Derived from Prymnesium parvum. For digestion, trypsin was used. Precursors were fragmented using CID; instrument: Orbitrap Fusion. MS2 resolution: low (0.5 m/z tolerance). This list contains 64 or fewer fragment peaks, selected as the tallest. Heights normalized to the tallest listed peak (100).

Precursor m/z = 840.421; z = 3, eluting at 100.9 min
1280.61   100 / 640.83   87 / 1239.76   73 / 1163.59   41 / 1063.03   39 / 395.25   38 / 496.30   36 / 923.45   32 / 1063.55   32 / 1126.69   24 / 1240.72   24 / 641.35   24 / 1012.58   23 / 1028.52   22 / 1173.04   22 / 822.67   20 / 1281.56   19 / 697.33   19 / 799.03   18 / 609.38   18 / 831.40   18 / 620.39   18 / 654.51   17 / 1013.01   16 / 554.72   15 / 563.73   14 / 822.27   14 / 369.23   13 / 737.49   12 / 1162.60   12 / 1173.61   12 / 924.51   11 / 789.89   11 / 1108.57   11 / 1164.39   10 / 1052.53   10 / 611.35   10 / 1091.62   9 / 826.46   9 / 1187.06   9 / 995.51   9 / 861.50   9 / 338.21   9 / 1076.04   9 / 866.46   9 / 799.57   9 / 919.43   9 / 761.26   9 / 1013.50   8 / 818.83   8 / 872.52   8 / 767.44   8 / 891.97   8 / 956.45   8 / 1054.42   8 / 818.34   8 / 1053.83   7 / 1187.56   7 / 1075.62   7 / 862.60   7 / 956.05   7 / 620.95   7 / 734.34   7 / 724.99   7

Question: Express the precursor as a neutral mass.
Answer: 2518.241 Da, calculated as (m/z − 1.00728) × 3.

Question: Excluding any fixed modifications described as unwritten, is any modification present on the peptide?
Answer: The answer is no.

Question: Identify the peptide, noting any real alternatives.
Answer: ASAPHIFTSTILPMEGEQITGYR (99%)

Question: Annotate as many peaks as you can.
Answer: 338.21 [y2]; 395.25 [y3]; 496.30 [y4]; 609.38 [y5]; 737.49 [y6]; 369.23 [y6^2]; 866.46 [y7]; 923.45 [y8]; 1052.53 [y9]; 1280.61 [y11]; 640.83 [y11^2]; 697.33 [y12^2]; 1028.52 [y18^2]; 1126.69 [b11]; 563.73 [b11^2]; 1239.76 [b12]; 620.39 [b12^2]; 734.34 [b14^2]; 799.03 [b15^2]; 891.97 [b17^2]; 956.45 [b18^2]; 1012.58 [b19^2]; 1063.03 [b20^2]; 1091.62 [b21^2]; 1173.04 [b22^2]; 995.51 [b10-H2O]; 611.35 [b12-H2O^2]; 924.51 [y8 isotope]; 1240.72 [b12 isotope]; 1281.56 [y11 isotope]

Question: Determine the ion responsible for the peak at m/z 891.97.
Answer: m/z 891.97, ion b17^2, the first 17 residues (ASAPHIFTSTILPMEGE), charge 2+.

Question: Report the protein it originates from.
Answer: Uncharacterized protein (AB1Y20_001099, A0AB34KAA6), residues 1557 to 1579.